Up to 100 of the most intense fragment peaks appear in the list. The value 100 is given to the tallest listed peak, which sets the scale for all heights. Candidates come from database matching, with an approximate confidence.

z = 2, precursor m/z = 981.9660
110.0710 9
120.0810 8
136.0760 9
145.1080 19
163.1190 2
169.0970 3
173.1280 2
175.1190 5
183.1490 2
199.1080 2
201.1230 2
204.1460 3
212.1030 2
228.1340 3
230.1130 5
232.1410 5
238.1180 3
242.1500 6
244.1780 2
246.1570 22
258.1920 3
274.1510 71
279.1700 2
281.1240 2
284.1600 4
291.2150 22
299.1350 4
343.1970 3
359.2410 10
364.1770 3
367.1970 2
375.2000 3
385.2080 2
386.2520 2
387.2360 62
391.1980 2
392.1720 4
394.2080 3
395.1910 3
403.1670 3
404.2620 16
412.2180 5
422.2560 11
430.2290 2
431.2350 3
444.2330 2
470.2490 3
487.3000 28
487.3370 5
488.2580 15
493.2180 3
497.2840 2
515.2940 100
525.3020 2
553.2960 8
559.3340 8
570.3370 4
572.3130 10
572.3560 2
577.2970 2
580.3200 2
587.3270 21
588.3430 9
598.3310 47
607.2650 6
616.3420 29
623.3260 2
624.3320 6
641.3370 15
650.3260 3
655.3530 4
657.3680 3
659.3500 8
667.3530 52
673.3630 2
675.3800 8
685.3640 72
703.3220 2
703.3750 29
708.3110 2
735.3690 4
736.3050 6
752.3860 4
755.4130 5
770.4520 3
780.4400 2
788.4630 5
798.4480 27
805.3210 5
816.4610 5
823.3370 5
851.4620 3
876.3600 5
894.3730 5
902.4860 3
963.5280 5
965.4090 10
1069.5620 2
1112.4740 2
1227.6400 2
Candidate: [iTRAQ4plex]-SC[Carbamidomethyl]TNESAAFVQAMMK[iTRAQ4plex]
Match confidence: 90%
Mods: an iTRAQ 4-plex tag on the N-terminus, carbamidomethylation on C2 and an iTRAQ 4-plex tag on K15 | Precursor neutral mass: 1961.917 Da | Order taken from the database: none
Peaks accounted for:
291.2150 y1
422.2560 y2
553.2960 y3
624.3320 y4
752.3860 y5
851.4620 y6
1069.5620 y8
1227.6400 y10
232.1410 b1
392.1720 b2
493.2180 b3
607.2650 b4
736.3050 b5
823.3370 b6
894.3730 b7
965.4090 b8
1112.4740 b9
735.3690 y5-NH3
805.3210 b6-H2O
876.3600 b7-H2O
204.1460 a1
364.1770 a2
708.3110 a5
120.0810 immonium F
145.1080 whole tag

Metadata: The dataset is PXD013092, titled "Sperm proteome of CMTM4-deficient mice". The origin of the sample is Mus musculus. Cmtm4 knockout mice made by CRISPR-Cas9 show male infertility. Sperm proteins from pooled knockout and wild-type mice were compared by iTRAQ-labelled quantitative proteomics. Recorded for this sample: material: sperm; itraq mix: Cmtm4 knockout and wild type. Protease for the digest: trypsin. Instrument = Q Exactive.